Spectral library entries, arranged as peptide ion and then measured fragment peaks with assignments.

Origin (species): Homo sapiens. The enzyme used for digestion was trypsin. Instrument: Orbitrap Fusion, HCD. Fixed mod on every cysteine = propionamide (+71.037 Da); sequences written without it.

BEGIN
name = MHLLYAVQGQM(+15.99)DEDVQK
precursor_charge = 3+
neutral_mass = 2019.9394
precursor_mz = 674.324
147.113 / 0.18 y1
166.062 / 0.05
169.061 / 0.10
186.088 / 0.14 QG internal
195.077 / 0.05
199.072 / 0.05
199.182 / 0.06
215.140 / 0.05
228.135 / 0.12 VQ internal
235.109 / 0.07 YA internal
240.135 / 0.08
241.112 / 0.06 a2
245.078 / 0.06 DE internal
251.151 / 0.10 HL internal
252.080 / 0.08
257.162 / 0.19 y2-H2O
258.146 / 0.31 y2-NH3
269.107 / 0.57 b2
275.173 / 0.20 y2
297.120 / 0.14
314.147 / 0.05 QGQ internal
360.105 / 0.10 DED internal
364.234 / 0.05 HLL internal
374.241 / 0.19 y3
382.191 / 0.67 b3
392.229 / 0.08
414.729 / 0.05 b7²⁺
443.143 / 0.08
444.156 / 0.08
453.226 / 0.08
459.170 / 0.07 DEDV internal
461.277 / 0.05 LLYA internal
467.282 / 0.06 a4
489.268 / 0.17 y4
495.278 / 0.22 b4
507.142 / 0.07 M(+15.99)DED internal
566.311 / 0.07
588.260 / 0.12 y10-H2O²⁺
598.338 / 0.06
600.299 / 0.06 y5-H2O
606.212 / 0.05
616.293 / 0.12
618.313 / 0.16 y5
630.349 / 0.07 a5
658.343 / 0.29 b5
665.383 / 0.05
684.359 / 0.06
692.218 / 0.05
701.386 / 0.14 a6
702.380 / 0.05
715.352 / 0.05
729.378 / 1.00 b6
733.331 / 0.23 y6
800.457 / 0.08 a7
816.372 / 0.12 y7-CH4SO
828.446 / 0.28 b7
880.372 / 0.26 y7
991.398 / 0.07 y8-NH3
1001.453 / 0.23 y9-CH4SO
1008.435 / 0.06 y8
1065.453 / 0.35 y9
1112.482 / 0.09
1176.491 / 0.10 y10-NH3
1193.514 / 0.06 y10
END
Match confidence: high, 99%

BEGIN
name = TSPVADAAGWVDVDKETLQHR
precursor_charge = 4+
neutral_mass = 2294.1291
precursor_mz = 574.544
159.092 / 1.00 Imm-W
159.113 / 0.56
161.092 / 0.20 a2
169.098 / 0.05
169.134 / 0.30
169.485 / 0.03
170.060 / 0.07
171.077 / 0.06 b2-H2O
171.151 / 0.05
173.074 / 0.04
173.589 / 0.03
175.054 / 0.04
175.120 / 0.17 y1
183.150 / 0.05
187.072 / 0.08
187.087 / 0.12
187.108 / 0.17
189.088 / 0.27 b2
197.129 / 0.17
201.087 / 0.04
201.124 / 0.04
202.084 / 0.03
211.145 / 0.07
215.103 / 0.10
216.114 / 0.07
217.082 / 0.27
226.120 / 0.07
228.135 / 0.04
230.113 / 0.04
237.124 / 0.04
241.135 / 0.05
244.109 / 0.11
244.130 / 0.05
251.090 / 0.05
258.110 / 0.08 ADA internal
258.164 / 0.05
268.169 / 0.06
269.105 / 0.04
281.063 / 0.05
284.160 / 0.04 SPV internal
312.178 / 0.09 y2
329.145 / 0.04 ADAA internal
374.980 / 0.04
383.195 / 0.14 PVAD internal
440.238 / 0.10 y3
453.247 / 0.04
454.233 / 0.08 PVADA internal
525.271 / 0.09 PVADAA internal
544.260 / 0.05
553.325 / 0.05 y4
572.283 / 0.04
582.288 / 0.10
620.823 / 0.07 y10²⁺
624.480 / 0.05
654.369 / 0.16 y5
723.378 / 0.10
730.361 / 0.05
783.413 / 0.24 y6
791.350 / 0.06
911.505 / 0.07 y7
1026.537 / 0.12 y8
1240.621 / 0.08 y10
1697.143 / 0.06
2121.229 / 0.05
END
Match confidence: high, 99%

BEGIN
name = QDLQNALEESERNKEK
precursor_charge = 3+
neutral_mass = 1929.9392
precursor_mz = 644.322
147.113 / 0.47 y1
155.082 / 0.18
181.061 / 0.49
186.088 / 0.31 NA internal
198.088 / 0.52
199.072 / 0.21
201.125 / 0.16
215.140 / 0.16
216.099 / 0.29 a2
226.083 / 0.92 b2-H2O
227.066 / 0.43 b2-NH3
240.135 / 0.20
242.150 / 0.43 LQ internal
243.110 / 0.16 QN internal
244.093 / 0.77 b2
258.145 / 0.33 y2-H2O
276.156 / 0.29 y2
294.146 / 0.40
299.172 / 0.17 NAL internal
312.156 / 0.31
314.146 / 0.17 QNA internal
339.167 / 0.60 b3-H2O
340.150 / 0.60 b3-NH3
356.192 / 0.16 LQN internal
357.177 / 0.51 b3
365.184 / 0.20
467.227 / 0.28 b4-H2O
510.260 / 0.22 y8²⁺
574.781 / 0.50 y9²⁺
581.271 / 0.32 b5-H2O
582.256 / 0.22 b5-NH3
631.324 / 0.60 y10²⁺
632.317 / 0.40
638.318 / 1.00 prec-H2O³⁺
652.303 / 0.37 b6-H2O
653.297 / 0.35 b6-NH3
666.844 / 0.69 y11²⁺
674.398 / 0.17 y5
706.335 / 0.20
714.855 / 0.25 y12-H2O²⁺
715.353 / 0.38 y12-NH3²⁺
723.864 / 1.00 y12²⁺
744.361 / 0.24
765.389 / 0.17 b7-H2O
770.875 / 0.32
778.883 / 0.20 y13-H2O²⁺
779.383 / 0.79 y13-NH3²⁺
787.893 / 0.40 y13²⁺
793.388 / 0.17
819.398 / 0.19 b14-H2O²⁺
844.443 / 0.44 y14²⁺
873.421 / 0.20
884.421 / 0.19 b15-NH3²⁺
890.475 / 0.44 y7
891.462 / 0.17
893.430 / 0.20 y15-NH3²⁺
901.944 / 0.24 y15²⁺
1002.459 / 0.20
1019.512 / 0.40 y8
1020.500 / 0.26
1131.538 / 0.17 y9-NH3
1148.552 / 0.60 y9
1261.636 / 0.33 y10
1332.672 / 0.16 y11
END
Match confidence: high, 99%

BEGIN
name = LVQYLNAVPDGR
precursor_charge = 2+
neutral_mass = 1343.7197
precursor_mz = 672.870
101.072 / 0.57 Imm-Q
102.055 / 0.03
110.072 / 0.03
112.087 / 0.03 Imm-R-NH3
117.103 / 0.03
120.081 / 0.06
129.103 / 0.07
130.087 / 0.03
136.076 / 0.17 Imm-Y
143.117 / 0.03
147.113 / 0.05
158.093 / 0.05 y1-NH3
159.092 / 0.03
173.128 / 0.03
175.120 / 0.12 y1
185.165 / 0.54 a2
186.088 / 0.03 NA internal
197.129 / 0.03 VP internal
201.124 / 0.06
213.087 / 0.03 PD internal
213.160 / 0.29 b2
227.103 / 0.04
228.135 / 0.22 VQ internal
232.141 / 1.00 y2
246.124 / 0.06
247.108 / 0.10
249.160 / 0.06 YL-CO internal
264.135 / 0.16 QY-CO internal
274.118 / 0.07
277.155 / 0.06 YL internal
285.156 / 0.04 NAV internal
287.136 / 0.03
292.130 / 0.12 QY internal
299.173 / 0.04 LNA internal
330.142 / 0.03 y3-NH3
341.219 / 0.41 b3
347.169 / 0.03 y3
384.189 / 0.05
387.204 / 0.03
388.188 / 0.05
391.198 / 0.12 VQY internal
405.214 / 0.12 QYL internal
427.196 / 0.15 y4-NH3
444.221 / 0.80 y4
459.264 / 0.03
462.235 / 0.03 YLNA internal
476.288 / 0.04 a4
502.230 / 0.03
504.282 / 0.09 b4
543.289 / 0.24 y5
557.788 / 0.17 y10-H2O²⁺
573.266 / 0.14
574.277 / 0.03
614.326 / 0.24 y6
648.308 / 0.03
689.354 / 0.04
711.344 / 0.05 y7-NH3
728.370 / 0.63 y7
841.455 / 0.46 y8
852.419 / 0.03
1004.517 / 0.43 y9
1115.546 / 0.06 y10-NH3
1132.581 / 0.19 y10
1133.564 / 0.06
END
Match confidence: high, 99%